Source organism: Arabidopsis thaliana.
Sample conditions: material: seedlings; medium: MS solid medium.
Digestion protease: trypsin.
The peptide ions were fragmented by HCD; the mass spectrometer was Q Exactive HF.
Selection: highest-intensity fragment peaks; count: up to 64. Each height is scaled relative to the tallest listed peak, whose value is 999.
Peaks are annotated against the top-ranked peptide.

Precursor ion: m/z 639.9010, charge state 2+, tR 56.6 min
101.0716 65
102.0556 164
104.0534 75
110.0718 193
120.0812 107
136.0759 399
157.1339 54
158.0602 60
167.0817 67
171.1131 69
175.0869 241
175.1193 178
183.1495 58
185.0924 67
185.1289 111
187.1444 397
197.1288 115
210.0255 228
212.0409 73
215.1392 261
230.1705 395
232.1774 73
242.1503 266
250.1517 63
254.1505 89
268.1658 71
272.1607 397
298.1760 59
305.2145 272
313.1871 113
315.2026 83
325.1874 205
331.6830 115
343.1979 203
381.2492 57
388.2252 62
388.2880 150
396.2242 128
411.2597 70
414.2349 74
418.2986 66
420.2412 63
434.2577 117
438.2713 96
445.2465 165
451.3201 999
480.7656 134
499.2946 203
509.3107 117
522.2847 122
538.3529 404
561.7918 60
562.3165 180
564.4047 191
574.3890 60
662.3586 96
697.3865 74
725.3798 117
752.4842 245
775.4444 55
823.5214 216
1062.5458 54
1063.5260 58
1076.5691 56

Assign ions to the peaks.
451.3201 is y1 +K[TMTpro], 538.3529 is y2 +S, 752.4842 is y4 +LT, 823.5214 is y5 +A, 215.1392 is b2 +TL, 272.1607 is b3 +G, 343.1979 is b4 +A, 197.1288 is b2-H2O, 254.1505 is b3-H2O, 325.1874 is b4-H2O, 438.2713 is b5-H2O, 509.3107 is b6-H2O, 187.1444 is a2, 315.2026 is a4, 242.1503 is int(LGA), 313.1871 is int(GALA), 305.2145 is cleaved tag

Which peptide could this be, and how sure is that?
TLGALALTSK[TMTpro]
ID confidence: confident, 99%